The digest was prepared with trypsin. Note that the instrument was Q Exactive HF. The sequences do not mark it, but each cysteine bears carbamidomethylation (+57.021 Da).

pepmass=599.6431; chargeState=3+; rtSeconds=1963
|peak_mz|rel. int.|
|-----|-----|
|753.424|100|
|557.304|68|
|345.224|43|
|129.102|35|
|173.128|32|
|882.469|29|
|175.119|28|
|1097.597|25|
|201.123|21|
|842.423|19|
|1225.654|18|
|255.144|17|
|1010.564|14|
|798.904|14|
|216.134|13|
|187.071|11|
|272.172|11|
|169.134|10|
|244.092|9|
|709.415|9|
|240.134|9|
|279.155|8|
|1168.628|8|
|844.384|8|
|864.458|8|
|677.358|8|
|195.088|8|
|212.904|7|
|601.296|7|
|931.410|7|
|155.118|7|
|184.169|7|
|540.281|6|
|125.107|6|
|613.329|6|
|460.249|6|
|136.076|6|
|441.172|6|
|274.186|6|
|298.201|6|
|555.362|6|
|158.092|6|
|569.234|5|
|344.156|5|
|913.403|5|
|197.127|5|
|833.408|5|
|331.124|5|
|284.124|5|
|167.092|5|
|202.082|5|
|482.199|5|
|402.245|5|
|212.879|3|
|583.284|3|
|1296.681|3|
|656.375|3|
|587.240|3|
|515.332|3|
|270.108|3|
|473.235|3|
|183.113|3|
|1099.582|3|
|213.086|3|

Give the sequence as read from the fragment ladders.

Charge 3+ and m/z 599.6431 put the neutral mass of the precursor at 1795.907 Da.

The y ions, taken from the C-terminus, build up from water plus a proton (19.018):
y1 175.119: +156.101 = R
y2 274.186: +99.067 = V
y3 345.224: +71.038 = A
y4 460.249: +115.025 = D
y5 557.304: +97.055 = P
y6 656.375: +99.071 = V
y7 753.424: +97.049 = P
y8 882.469: +129.045 = E
y9 1010.564: +128.095 = K
y10 1097.597: +87.033 = S
y11 1168.628: +71.031 = A
y12 1225.654: +57.026 = G
y13 1296.681: +71.027 = A
Gap between the last y ion and the whole peptide (MH+): 500.23 = a stretch of undetermined residues

These singly charged ions give only part of the sequence: [gap 500.23]AGASKEPVPDAVR.

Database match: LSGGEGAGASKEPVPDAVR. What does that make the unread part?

LSGGEG weighs 500.223, for the gap of 500.23.
Whole peptide: calculated 1795.906 Da, measured 1795.907.

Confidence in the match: almost certain, 99%
Fragment matches: 158.092 [y1-NH3] | 169.134 [PV-CO internal] | 173.128 [a2] | 175.119 [y1] | 183.113 [b2-H2O] | 187.071 [GE internal] | 197.127 [PV internal] | 201.123 [b2] | 202.082 [SGG internal] | 213.086 [PD internal] | 216.134 [SK internal] | 240.134 [b3-H2O] | 244.092 [GGE internal] | 274.186 [y2] | 279.155 [y5++] | 284.124 [PDA internal] | 331.124 [SGGE internal] | 345.224 [y3] | 460.249 [y4] | 540.281 [y5-NH3] | 557.304 [y5] | 613.329 [y12++] | 656.375 [y6] | 677.358 [y14++] | 753.424 [y7] | 798.904 [y17++] | 833.408 [y18-H2O++] | 842.423 [y18++] | 864.458 [y8-H2O] | 882.469 [y8] | 1010.564 [y9] | 1097.597 [y10] | 1168.628 [y11] | 1225.654 [y12] | 1296.681 [y13]